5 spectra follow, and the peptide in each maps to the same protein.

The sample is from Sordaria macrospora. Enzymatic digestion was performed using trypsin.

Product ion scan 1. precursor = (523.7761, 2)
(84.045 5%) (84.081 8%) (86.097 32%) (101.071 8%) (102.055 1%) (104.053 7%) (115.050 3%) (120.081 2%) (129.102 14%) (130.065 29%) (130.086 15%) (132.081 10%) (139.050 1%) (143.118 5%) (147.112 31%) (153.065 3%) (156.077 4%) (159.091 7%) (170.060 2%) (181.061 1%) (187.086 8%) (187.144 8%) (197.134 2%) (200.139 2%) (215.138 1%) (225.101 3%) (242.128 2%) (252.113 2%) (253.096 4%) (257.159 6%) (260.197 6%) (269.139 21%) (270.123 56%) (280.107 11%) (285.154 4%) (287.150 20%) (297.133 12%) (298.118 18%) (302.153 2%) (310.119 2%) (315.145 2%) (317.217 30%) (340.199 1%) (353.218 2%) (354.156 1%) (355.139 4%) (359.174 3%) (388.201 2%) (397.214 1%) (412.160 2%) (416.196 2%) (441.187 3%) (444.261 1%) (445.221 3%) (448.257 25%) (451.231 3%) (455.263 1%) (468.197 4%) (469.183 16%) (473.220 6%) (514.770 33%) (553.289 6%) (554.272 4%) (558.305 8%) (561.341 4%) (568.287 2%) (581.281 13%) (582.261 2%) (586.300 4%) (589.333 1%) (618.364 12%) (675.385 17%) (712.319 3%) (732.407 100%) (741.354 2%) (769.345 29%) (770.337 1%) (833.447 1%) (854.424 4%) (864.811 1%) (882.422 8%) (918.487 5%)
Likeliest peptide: QWGGGIMGIK - 0.99
Explained peaks: [(84.045, "imm Q-NH3"), (84.081, "imm K-NH3"), (86.097, "imm L/I"), (101.071, "a1"), (104.053, "imm M"), (115.050, "int(GG)"), (129.102, "y1-H2O"), (130.086, "y1-NH3"), (147.112, "y1"), (159.091, "imm W"), (260.197, "y2"), (285.154, "int(GGGI)"), (287.150, "a2"), (297.133, "b2-H2O"), (298.118, "b2-NH3"), (302.153, "int(GIM)"), (315.145, "b2"), (317.217, "y3"), (354.156, "b3-H2O"), (355.139, "b3-NH3"), (359.174, "int(GGIM)"), (412.160, "b4-NH3"), (448.257, "y4"), (451.231, "y9-NH3++"), (468.197, "b5-H2O"), (469.183, "b5-NH3"), (514.770, "p-H2O++"), (561.341, "y5"), (581.281, "b6-H2O"), (582.261, "b6-NH3"), (618.364, "y6"), (675.385, "y7"), (712.319, "b7-H2O"), (732.407, "y8"), (769.345, "b8-H2O"), (882.422, "b9-H2O"), (918.487, "y9")]

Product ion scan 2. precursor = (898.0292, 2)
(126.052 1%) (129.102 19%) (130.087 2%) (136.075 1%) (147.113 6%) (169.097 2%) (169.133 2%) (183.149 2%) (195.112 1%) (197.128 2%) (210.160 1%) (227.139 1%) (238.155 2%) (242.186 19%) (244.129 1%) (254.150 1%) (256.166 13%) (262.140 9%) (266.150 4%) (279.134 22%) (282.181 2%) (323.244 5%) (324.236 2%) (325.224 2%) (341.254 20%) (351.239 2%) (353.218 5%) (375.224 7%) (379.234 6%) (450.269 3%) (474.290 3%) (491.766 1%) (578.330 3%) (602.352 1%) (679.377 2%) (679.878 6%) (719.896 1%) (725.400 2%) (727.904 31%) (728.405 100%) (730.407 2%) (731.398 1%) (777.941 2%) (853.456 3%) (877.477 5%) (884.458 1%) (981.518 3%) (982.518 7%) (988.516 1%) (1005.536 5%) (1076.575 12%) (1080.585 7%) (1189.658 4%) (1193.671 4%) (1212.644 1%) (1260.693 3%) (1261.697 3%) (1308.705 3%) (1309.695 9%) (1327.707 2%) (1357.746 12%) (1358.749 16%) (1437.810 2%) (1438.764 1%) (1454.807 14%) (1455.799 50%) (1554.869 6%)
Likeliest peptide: LKVPPAIAQFQQVLDK - 0.99
Explained peaks: [(129.102, "y1-H2O"), (130.087, "y1-NH3"), (147.113, "y1"), (242.186, "b2"), (244.129, "y2-H2O"), (256.166, "int(AIA)"), (262.140, "y2"), (266.150, "int(PPA)"), (282.181, "int(PAI)"), (323.244, "b3-H2O"), (325.224, "int(KVP)"), (341.254, "b3"), (353.218, "int(PAIA)"), (375.224, "y3"), (379.234, "int(PPAI)"), (450.269, "int(PPAIA)"), (474.290, "y4"), (578.330, "int(PPAIAQ)"), (602.352, "y5"), (679.377, "y12++"), (727.904, "y13++"), (730.407, "y6"), (877.477, "y7"), (988.516, "y8-NH3"), (1005.536, "y8"), (1076.575, "y9"), (1189.658, "y10"), (1260.693, "y11"), (1261.697, "y11 M+1"), (1357.746, "y12"), (1358.749, "y12 M+1"), (1454.807, "y13")]

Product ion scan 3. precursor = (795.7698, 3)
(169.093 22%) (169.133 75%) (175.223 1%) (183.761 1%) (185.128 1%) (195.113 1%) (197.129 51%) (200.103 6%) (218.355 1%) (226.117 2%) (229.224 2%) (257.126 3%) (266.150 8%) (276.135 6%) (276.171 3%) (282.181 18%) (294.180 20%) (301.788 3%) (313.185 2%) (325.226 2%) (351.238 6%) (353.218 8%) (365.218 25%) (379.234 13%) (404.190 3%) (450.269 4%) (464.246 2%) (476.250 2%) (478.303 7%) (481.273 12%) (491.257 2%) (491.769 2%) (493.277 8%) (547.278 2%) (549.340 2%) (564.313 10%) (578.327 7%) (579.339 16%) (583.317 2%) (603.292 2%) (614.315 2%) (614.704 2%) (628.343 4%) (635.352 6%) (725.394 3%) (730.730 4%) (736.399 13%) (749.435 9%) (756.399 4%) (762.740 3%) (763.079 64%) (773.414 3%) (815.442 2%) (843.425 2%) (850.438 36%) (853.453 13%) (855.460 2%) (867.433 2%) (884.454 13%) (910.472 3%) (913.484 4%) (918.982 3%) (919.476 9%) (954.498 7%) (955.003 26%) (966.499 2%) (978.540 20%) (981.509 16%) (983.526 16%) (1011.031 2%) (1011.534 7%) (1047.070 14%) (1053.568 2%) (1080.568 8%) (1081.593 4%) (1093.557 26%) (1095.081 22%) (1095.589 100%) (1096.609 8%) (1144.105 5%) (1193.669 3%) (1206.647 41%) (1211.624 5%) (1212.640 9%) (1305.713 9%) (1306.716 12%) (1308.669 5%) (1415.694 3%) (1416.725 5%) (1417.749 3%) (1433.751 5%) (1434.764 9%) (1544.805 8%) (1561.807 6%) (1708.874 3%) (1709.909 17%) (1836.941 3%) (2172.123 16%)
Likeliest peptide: VPPAIAQFQQVLDKNTAAQAFK - 0.99
Explained peaks: [(169.133, "a2"), (185.128, "int(AI)"), (195.113, "int(PP)"), (197.129, "b2"), (200.103, "int(AQ)"), (257.126, "int(QQ)"), (266.150, "int(PPA)"), (276.135, "int(QF)"), (276.171, "b3-H2O"), (282.181, "int(PAI)"), (294.180, "b3"), (313.185, "int(IAQ)"), (353.218, "int(PAIA)"), (365.218, "b4"), (379.234, "int(PPAI)"), (404.190, "int(QFQ)"), (450.269, "int(PPAIA)"), (476.250, "y4-NH3"), (478.303, "b5"), (481.273, "int(PAIAQ)"), (493.277, "y4"), (547.278, "y10++"), (549.340, "b6"), (564.313, "y5"), (578.327, "int(PPAIAQ)"), (628.343, "int(PAIAQF)"), (635.352, "y6"), (736.399, "y7"), (762.740, "y21+++"), (850.438, "y8"), (910.472, "y16-NH3++"), (918.982, "y16++"), (954.498, "y17++"), (978.540, "y9"), (1011.031, "b19++"), (1080.568, "b10"), (1093.557, "y10"), (1095.081, "y20++"), (1206.647, "y11"), (1305.713, "y12"), (1306.716, "y12 M+1"), (1416.725, "y13-NH3"), (1433.751, "y13"), (1544.805, "y14-NH3"), (1561.807, "y14"), (1708.874, "y15"), (1836.941, "y16"), (2172.123, "y20-NH3")]

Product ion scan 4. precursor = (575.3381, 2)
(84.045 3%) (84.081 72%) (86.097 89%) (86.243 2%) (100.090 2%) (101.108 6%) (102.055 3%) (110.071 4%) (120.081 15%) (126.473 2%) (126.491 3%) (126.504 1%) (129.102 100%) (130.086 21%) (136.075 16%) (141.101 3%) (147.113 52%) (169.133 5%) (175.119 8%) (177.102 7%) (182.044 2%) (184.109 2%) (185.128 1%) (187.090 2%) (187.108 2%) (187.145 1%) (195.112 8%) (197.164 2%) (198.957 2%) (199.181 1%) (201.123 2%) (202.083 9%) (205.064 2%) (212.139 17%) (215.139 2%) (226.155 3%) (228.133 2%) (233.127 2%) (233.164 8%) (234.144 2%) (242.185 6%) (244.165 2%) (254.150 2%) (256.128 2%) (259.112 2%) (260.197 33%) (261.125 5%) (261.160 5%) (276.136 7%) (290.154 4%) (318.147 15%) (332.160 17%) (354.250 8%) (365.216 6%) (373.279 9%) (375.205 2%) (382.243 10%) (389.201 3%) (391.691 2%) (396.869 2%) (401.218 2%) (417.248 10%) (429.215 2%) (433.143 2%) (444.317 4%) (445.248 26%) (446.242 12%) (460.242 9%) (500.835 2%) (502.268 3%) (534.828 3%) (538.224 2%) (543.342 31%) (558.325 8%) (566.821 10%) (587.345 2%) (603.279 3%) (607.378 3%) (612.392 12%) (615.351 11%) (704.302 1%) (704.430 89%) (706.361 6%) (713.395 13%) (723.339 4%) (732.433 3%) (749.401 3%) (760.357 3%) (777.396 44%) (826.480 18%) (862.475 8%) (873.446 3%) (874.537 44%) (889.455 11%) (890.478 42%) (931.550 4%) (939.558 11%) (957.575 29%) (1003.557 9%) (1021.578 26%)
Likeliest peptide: KM[Oxidation]GIPYAIIK - 0.99
Explained peaks: [(84.081, "imm K-NH3"), (86.097, "imm L/I"), (101.108, "a1"), (129.102, "y1-H2O"), (130.086, "y1-NH3"), (136.075, "imm Y"), (147.113, "y1"), (185.128, "int(AI)"), (205.064, "int(M[Oxidation]G)"), (212.139, "b2-CH4SO"), (233.127, "int(PY-CO)"), (242.185, "y2-H2O"), (259.112, "b2-NH3"), (260.197, "y2"), (261.125, "int(PY)"), (276.136, "b2"), (318.147, "int(M[Oxidation]GI)"), (332.160, "int(PYA)"), (373.279, "y3"), (382.243, "b4-CH4SO"), (389.201, "b7++"), (429.215, "b4-NH3"), (444.317, "y4"), (446.242, "b4"), (543.342, "p-CH4SO++"), (558.325, "int(PYAII)"), (566.821, "p-NH3++"), (607.378, "y5"), (704.430, "y6"), (706.361, "b6"), (713.395, "b7-CH4SO"), (749.401, "a7"), (760.357, "b7-NH3"), (777.396, "b7"), (826.480, "b8-CH4SO"), (873.446, "b8-NH3"), (874.537, "y8"), (890.478, "b8"), (939.558, "b9-CH4SO"), (957.575, "y9-CH4SO"), (1003.557, "b9"), (1021.578, "y9")]

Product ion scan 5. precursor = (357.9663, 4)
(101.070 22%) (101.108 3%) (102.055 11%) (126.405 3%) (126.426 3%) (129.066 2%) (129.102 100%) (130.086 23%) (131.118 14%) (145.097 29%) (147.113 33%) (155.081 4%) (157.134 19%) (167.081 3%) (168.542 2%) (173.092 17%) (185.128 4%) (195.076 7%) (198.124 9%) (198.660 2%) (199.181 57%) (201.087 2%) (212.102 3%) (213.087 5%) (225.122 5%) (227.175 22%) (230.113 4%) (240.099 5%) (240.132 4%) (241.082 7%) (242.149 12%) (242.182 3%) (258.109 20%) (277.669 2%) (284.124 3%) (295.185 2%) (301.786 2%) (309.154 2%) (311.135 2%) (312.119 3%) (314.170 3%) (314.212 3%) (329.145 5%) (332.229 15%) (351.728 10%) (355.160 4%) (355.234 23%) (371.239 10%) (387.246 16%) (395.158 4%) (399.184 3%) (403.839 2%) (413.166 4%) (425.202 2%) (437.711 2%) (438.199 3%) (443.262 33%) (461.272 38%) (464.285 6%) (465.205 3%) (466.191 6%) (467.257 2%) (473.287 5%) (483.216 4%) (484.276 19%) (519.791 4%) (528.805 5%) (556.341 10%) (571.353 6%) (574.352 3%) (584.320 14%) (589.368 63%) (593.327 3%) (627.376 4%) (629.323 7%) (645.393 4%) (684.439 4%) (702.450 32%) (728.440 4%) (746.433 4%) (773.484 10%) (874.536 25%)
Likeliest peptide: LLQEATAIKEGKK - 0.99
Explained peaks: [(101.070, "imm Q"), (101.108, "imm K"), (102.055, "imm E"), (129.102, "y1-H2O"), (130.086, "y1-NH3"), (145.097, "int(AT-CO)"), (147.113, "y1"), (155.081, "int(AT-H2O)"), (157.134, "int(AI-CO)"), (173.092, "int(AT)"), (185.128, "int(AI)"), (199.181, "a2"), (201.087, "int(EA)"), (227.175, "b2"), (230.113, "int(QE-CO)"), (240.099, "int(QE-H2O)"), (242.149, "int(LQ)"), (258.109, "int(QE)"), (295.185, "y5++"), (311.135, "int(QEA-H2O)"), (329.145, "int(QEA)"), (332.229, "y3"), (351.728, "y6++"), (355.234, "b3"), (387.246, "y7++"), (443.262, "y4-H2O"), (461.272, "y4"), (464.285, "y9-H2O++"), (473.287, "y9++"), (484.276, "b4"), (528.805, "y10-H2O++"), (571.353, "y5-H2O"), (589.368, "y5"), (593.327, "y11-NH3++"), (684.439, "y6-H2O"), (702.450, "y6"), (773.484, "y7"), (874.536, "y8")]

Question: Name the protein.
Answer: 60S ribosomal protein L8 (SMACR_03419, A0A8S8ZCL8).

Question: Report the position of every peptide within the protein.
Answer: LKVPPAIAQFQQVLDK (72-87), VPPAIAQFQQVLDKNTAAQAFK (74-95), LLQEATAIKEGKK (112-124), KMGIPYAIIK (175-184), QWGGGIMGIK (235-244).

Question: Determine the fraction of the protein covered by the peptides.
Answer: 57 of its 262 residues (22%).